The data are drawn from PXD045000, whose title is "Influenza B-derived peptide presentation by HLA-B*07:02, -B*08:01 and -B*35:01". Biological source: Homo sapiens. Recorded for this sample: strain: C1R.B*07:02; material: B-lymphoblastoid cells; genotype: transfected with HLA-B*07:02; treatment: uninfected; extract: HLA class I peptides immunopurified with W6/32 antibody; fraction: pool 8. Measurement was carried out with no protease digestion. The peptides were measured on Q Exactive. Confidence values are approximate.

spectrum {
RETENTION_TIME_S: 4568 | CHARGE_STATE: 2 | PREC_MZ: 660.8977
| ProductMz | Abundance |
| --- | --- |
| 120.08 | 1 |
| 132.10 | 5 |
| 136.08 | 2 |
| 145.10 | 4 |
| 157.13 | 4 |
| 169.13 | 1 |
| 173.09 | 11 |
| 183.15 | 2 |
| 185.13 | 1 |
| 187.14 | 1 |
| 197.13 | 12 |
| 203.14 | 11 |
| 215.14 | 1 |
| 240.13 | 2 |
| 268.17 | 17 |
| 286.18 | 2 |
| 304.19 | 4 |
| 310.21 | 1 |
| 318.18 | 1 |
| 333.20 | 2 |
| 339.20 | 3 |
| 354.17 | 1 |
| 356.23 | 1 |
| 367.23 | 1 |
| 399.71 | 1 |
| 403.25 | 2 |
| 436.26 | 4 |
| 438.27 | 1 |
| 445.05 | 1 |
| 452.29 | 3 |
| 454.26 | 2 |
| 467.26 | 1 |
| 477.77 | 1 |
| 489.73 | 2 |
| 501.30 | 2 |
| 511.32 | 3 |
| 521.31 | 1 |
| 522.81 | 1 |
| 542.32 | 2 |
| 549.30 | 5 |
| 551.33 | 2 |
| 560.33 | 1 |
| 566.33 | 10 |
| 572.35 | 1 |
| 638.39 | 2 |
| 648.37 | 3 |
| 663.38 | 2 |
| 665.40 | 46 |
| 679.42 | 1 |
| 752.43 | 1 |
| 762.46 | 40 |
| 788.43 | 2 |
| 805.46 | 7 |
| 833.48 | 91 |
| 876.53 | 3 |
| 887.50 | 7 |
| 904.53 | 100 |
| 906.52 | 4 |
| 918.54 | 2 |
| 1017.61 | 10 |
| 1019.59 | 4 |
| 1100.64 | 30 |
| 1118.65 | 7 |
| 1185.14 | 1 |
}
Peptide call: VPLGALNPAALTAL [99%]
Elemental formula: C61H105N15O17; Calculated mass: 1319.7813 Da; Precursor mass error: -0.3 ppm; Intensity explained: 85%; Protein's organism: Homo sapiens; Order taken from the database: V1-P2, L6-N7
Explained peaks: y1 132.10, y2 203.14, y3 304.19, b2 197.13, b3 310.21, b4 367.23, b5 438.27, b7 665.40, b8 762.46, b9 833.48, b10 904.53, b11 1017.61, b12 1118.65, y2-H2O 185.13, y3-H2O 286.18, y8-H2O 752.43, b7-NH3 648.37, b10-NH3 887.50, b12-H2O 1100.64, a2 169.13, a10 876.53, internal TA-CO 145.10, internal TA 173.09, internal LT-CO 187.14, internal LT 215.14, internal PAA 240.13, internal PLG 268.17, internal PLGA 339.20, internal PLGAL 452.29, internal PLGALN 566.33